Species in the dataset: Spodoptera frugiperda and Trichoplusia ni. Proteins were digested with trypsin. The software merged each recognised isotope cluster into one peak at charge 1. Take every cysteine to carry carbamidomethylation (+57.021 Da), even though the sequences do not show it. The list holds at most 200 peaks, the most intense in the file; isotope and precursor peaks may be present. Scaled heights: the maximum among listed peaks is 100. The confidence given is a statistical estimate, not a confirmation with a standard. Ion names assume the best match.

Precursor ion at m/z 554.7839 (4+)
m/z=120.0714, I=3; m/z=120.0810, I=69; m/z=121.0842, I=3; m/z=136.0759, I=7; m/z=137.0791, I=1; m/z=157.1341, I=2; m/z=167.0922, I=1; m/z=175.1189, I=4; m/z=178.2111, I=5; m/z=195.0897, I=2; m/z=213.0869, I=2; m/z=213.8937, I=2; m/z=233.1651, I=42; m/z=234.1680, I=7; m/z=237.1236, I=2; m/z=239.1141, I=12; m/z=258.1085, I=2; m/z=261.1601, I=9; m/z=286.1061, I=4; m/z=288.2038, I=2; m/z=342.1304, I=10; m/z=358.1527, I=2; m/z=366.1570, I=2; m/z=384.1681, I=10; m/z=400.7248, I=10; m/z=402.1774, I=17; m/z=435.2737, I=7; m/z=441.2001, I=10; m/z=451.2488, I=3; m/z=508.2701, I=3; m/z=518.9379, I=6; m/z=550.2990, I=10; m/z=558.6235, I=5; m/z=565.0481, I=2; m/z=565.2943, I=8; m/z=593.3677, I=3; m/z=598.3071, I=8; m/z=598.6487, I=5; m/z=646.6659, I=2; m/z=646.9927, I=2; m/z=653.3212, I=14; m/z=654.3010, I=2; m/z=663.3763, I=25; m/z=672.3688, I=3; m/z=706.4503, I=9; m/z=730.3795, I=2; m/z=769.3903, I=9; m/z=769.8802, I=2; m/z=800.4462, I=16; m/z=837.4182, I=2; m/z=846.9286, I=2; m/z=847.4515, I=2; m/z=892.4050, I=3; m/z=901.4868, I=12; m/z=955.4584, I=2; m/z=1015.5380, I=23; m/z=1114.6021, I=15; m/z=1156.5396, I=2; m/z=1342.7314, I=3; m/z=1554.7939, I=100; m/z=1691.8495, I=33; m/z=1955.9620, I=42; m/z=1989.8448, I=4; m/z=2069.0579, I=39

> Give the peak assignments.
y1 +R 175.1189, y2 +L 288.2038, y3 +F 435.2737, y4 +D 550.2990, y5 +L 663.3763, y6 +H 800.4462, y6^2 400.7248, y7 +T 901.4868, y7^2 451.2488, y8 +N 1015.5380, y8^2 508.2701, y9 +V 1114.6021, y13 1554.7939, y13^3 518.9379, y14 +H 1691.8495, y15^3 +T 598.3071, y16 +Y 1955.9620, y17 +L 2069.0579, b2 +FL 261.1601, y13-17^2 769.3903, y14-18^2 837.4182, a2 233.1651, internal-PD 213.0869, internal-TH 239.1141, internal-PDE 342.1304, internal-YTH-18 384.1681, internal-YTH 402.1774, internal-PDEV 441.2001, F immonium 120.0810, Y immonium 136.0759, F immonium M+1 121.0842, Y immonium M+1 137.0791, a2 M+1 234.1680

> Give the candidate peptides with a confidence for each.
* FLYTHPDEVVNTHLDFLR | very high, 99%

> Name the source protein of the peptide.
Uncharacterized protein LOC113501183 (LOC113501183, A0A7E5WCB8, Trichoplusia ni), residues 43 to 60.

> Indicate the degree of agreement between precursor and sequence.
Expected m/z 554.7838; deviation +0.1 ppm.